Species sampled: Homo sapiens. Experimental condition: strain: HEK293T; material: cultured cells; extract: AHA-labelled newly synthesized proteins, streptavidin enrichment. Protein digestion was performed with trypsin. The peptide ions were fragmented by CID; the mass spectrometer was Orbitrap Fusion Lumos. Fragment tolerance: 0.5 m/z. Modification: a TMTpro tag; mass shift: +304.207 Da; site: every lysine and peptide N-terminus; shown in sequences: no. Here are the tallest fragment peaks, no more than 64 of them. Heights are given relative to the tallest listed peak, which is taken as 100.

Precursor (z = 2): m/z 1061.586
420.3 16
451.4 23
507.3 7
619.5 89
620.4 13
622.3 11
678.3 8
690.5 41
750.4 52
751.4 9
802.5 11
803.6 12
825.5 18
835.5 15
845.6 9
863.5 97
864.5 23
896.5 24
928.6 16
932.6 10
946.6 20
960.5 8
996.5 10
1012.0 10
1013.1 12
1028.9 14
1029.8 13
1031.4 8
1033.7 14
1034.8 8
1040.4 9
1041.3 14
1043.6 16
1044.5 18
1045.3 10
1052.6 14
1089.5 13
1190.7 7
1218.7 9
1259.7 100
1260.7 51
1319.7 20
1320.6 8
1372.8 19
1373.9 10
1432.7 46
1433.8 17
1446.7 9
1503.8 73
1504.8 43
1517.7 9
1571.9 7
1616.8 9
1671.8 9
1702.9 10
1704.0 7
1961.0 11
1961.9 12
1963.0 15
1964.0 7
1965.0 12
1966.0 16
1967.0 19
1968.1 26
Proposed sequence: DMAQLPETEIAPAK [firm, 99%]
PTMs: only the fixed ones
Chemical formula: C81[13C]14H158N18[15N]4O29S
Cleavages seen: 12 of 13
Observed mass: 2121.157 Da
Stretches of unproven order: P12-A13
Peak annotations: 451.4 is y1, 619.5 is y3, 690.5 is y4, 803.6 is y5, 1033.7 is y7, 1259.7 is y9, 1372.8 is y10, 1571.9 is y12, 1702.9 is y13, 420.3 is b1, 622.3 is b3, 750.4 is b4, 863.5 is b5, 960.5 is b6, 1089.5 is b7, 1190.7 is b8, 1319.7 is b9, 1432.7 is b10, 1503.8 is b11, 1671.8 is b13, 845.6 is b5-H2O, 835.5 is a5, 932.6 is y6 or a6, 1052.6 is precursor-H2O 2+, 620.4 is y3 isotope, 751.4 is b4 isotope, 864.5 is b5 isotope, 1034.8 is y7 isotope, 1260.7 is y9 isotope, 1320.6 is b9 isotope, 1373.9 is y10 isotope, 1433.8 is b10 isotope, 1504.8 is b11 isotope, 1704.0 is y13 isotope